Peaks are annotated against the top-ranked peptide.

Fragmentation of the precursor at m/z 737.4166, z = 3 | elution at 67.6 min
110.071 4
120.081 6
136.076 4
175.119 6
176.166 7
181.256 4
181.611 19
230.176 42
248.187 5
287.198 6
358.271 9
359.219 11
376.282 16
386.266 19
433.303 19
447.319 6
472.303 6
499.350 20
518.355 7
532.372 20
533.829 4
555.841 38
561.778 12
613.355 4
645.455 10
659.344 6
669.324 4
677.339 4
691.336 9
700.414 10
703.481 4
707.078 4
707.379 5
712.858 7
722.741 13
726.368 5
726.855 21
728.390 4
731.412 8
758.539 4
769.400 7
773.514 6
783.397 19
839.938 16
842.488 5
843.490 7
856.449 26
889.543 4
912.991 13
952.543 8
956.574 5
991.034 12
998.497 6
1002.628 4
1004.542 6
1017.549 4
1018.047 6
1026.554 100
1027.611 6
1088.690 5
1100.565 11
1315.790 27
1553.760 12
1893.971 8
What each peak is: 376.282 (y1 +K(tmt)); 433.303 (y2 +G); 532.372 (y3 +V); 645.455 (y4 +I); 758.539 (y5 +I); 1088.690 (y9); 613.355 (y10^2+ +D(na)); 856.449 (y14^2+); 912.991 (y15^2+ +L); 287.198 (b1 +(tmt)-G); 386.266 (b2 +V); 499.350 (b3 +L); 358.271 (a2); 731.412 (p-H2O^3+)
Peptide call: (tmt)-GVLPTC(cam)QDTGTAIIVGK(tmt), carrying a sodium ion in place of a proton (+21.982 Da) at an undetermined site
P(correct): 90%

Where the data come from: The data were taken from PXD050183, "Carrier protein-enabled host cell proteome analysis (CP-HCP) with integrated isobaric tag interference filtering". Origin (species): Escherichia coli. Recorded for this sample: strain: DH5-alpha; material: cell lysate digest; medium: LB broth. Digestion protease: trypsin. Fragmentation was carried out by HCD, with Orbitrap Fusion as the instrument.